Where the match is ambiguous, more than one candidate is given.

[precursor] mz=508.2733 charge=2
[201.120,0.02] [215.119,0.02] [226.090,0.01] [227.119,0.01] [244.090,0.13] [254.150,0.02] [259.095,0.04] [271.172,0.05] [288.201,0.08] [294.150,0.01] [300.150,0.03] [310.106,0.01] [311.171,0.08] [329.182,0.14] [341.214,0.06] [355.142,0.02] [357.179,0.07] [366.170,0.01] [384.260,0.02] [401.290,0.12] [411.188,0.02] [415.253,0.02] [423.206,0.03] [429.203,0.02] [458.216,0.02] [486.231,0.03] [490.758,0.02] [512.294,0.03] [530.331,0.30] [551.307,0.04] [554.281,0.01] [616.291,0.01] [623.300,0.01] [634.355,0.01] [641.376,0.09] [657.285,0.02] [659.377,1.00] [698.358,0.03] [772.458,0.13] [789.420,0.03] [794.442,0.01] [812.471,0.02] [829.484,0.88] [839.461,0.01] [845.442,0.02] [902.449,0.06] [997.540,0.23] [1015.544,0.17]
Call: GEGIEEILR, probability 99%
Modified residues: none | Calculated monoisotopic mass: 1014.5346 Da | Precursor error: -2.5 ppm | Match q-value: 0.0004 | From protein: Vitellogenin-A1 (LOC108714181, A0A1L8GLM1) | Location: 686-694 | Organism: Xenopus laevis | Observed mass: 1014.532 Da | Residues whose order the peaks leave open: G1-E2, L8-R9
Identified fragments:
- 659.38: y5
- 829.48: y7
- 530.33: y4
- 1015.54: prec
- 329.18: a4
- 244.09: b3
- 772.46: y6
- 401.29: y3
- 288.20: y2
- 357.18: b4
- 259.10: internal EE
- 384.26: y3-NH3
- 429.20: internal EGIE

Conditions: The specimen is from Xenopus laevis. Sample details: material: chromatin immunoprecipitate from sperm nuclei replicated in egg extract; extract: formaldehyde cross-linked chromatin immunoprecipitation, in-gel tryptic digest. Digestion of the proteins employed trypsin. These spectra were measured on TripleTOF 4600.